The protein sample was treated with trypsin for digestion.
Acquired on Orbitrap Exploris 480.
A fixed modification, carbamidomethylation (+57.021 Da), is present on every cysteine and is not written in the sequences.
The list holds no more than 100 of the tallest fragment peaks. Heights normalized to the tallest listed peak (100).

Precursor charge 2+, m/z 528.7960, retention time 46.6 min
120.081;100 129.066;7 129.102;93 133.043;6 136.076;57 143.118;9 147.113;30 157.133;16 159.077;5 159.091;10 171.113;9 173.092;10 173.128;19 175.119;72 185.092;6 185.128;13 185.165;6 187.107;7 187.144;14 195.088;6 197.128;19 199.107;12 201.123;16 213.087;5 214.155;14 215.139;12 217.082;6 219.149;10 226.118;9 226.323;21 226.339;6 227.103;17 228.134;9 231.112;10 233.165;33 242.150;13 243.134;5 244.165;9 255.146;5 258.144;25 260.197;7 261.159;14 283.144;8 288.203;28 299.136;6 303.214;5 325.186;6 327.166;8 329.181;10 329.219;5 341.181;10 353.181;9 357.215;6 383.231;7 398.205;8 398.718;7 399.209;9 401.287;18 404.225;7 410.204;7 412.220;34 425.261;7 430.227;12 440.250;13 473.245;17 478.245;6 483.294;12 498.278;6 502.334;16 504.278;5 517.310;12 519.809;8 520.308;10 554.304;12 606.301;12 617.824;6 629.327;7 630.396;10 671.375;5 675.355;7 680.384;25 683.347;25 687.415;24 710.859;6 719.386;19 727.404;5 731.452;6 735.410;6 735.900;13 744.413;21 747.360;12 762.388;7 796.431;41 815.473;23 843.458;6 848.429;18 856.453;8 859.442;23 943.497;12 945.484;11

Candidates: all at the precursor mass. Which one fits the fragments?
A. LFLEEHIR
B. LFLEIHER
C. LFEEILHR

Choice A, LFLEEHIR. Matching b and y ions: 9 for A, 7 for B and 6 for C.

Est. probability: 0.99
Identified fragments: 120.081 -> immonium F | 175.119 -> y1 | 233.165 -> a2 | 261.159 -> b2 | 288.203 -> y2 | 398.718 -> y6++ | 425.261 -> y3 | 554.304 -> y4 | 683.347 -> y5 | 796.431 -> y6 | 943.497 -> y7
Probable co-eluting peptide: IPEIQATMR [z=2] - 478.245 -> y4 | 606.301 -> y5 | 719.386 -> y6 | 848.429 -> y7 | 945.484 -> y8